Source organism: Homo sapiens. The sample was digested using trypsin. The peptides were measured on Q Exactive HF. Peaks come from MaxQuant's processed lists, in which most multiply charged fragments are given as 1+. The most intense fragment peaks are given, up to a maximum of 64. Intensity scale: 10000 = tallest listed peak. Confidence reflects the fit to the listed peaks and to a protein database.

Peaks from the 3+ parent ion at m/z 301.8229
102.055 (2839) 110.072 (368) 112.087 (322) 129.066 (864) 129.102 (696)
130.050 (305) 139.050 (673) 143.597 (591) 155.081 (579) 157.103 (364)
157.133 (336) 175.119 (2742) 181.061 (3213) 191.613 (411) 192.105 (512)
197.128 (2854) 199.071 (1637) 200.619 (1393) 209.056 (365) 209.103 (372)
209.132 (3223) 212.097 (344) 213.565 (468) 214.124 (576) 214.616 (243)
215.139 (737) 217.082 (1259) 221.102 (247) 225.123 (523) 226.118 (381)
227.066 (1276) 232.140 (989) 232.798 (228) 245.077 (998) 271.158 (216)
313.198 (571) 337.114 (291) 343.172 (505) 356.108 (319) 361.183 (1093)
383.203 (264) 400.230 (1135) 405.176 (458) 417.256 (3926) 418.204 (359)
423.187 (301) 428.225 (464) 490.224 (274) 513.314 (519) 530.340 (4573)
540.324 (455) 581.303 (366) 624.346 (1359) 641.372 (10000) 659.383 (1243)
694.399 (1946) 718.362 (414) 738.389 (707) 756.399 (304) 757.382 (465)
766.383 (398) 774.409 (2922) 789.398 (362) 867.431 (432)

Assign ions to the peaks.
175.119: y1 +R
417.256: y3 +NK
209.132: y3 2+
530.340: y4 +I
659.383: y5 +E
774.409: y6 +D
245.077: b2 +ED
143.597: y2-NH3 2+
400.230: y3-NH3
200.619: y3-NH3 2+
513.314: y4-NH3
641.372: y5-H2O
756.399: y6-H2O
757.382: y6-NH3
227.066: b2-H2O
356.108: b3-H2O
102.055: a1
217.082: a2
112.087: immonium R-NH3

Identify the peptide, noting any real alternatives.
EDEINKR
Certainty: 99%

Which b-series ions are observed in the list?
b2.